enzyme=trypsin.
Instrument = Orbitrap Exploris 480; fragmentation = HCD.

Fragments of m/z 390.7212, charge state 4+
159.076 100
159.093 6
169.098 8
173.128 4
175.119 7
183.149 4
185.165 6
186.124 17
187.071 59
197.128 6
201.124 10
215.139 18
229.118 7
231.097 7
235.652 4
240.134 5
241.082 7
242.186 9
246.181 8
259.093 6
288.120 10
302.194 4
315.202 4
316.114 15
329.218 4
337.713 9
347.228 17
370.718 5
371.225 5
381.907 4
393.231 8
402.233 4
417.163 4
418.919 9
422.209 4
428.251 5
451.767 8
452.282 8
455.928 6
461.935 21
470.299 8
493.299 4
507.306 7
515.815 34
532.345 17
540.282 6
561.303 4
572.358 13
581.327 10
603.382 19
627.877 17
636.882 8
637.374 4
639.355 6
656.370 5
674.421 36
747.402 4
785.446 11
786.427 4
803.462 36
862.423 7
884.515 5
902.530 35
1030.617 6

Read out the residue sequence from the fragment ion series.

Since the precursor at m/z 390.7212 has charge 4+, its neutral mass is 1558.856 Da.

y ladder from the C-terminus, baseline water + proton = 19.018:
y2 246.181: +227.163 = a mass that would fit K + V
y3 347.228: +101.047 = T
y4 532.345: +185.117 = K(+57.02)
y5 603.382: +71.037 = A
y6 674.421: +71.039 = A
y7 803.462: +129.041 = E
y8 902.530: +99.068 = V
y9 1030.617: +128.087 = K
What is left from the last y ion to MH+: 529.25 = an open gap

b series | from N-terminus | start H+ (1.007):
b2 159.076: +158.069 = a mass that would fit A + S, or G + T
b3 288.120: +129.044 = E
b4 417.163: +129.043 = E

Across the two ladders, b 417.163 to the complement of y 1030.617: 113.09 = L/I

These singly charged ions give only part of the sequence: (158.069 Da)EELKVEAAK(+57.02)T(227.163 Da). Mass does not tell L from I, so L stands for either.

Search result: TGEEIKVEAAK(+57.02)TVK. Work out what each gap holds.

158.069 Da is TG, whose residues add up to 158.069.
227.163 Da is VK, whose residues add up to 227.163.
Peptide mass: 1558.857 Da (calculated).

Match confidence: 90%
Labelled peaks: 159.076: b2; 187.071: int. GE; 803.462: y7; 674.421: y6; 902.530: y8; 515.815: y9²⁺; 603.382: y5; 532.345: y4; 347.228: y3; 627.877: y11-H2O²⁺; 316.114: int. GEE; 572.358: y10²⁺; 785.446: y7-H2O; 201.124: int. TV; 288.120: b3; 242.186: int. IK; 337.713: y6²⁺; 246.181: y2; 636.882: y11²⁺; 470.299: int. EIKV; 451.767: y8²⁺; 393.231: y7-H2O²⁺; 507.306: y9-NH3²⁺; 241.082: int. EE-H2O; 231.097: int. EE-CO; 229.118: int. VE; 1030.617: y9; 259.093: int. EE; 884.515: y8-H2O; 428.251: int. KVEA; 173.128: int. TV-CO; 402.233: y7²⁺; 381.907: y10³⁺; 417.163: b4; 329.218: y3-H2O; 302.194: y5²⁺; 786.427: y7-NH3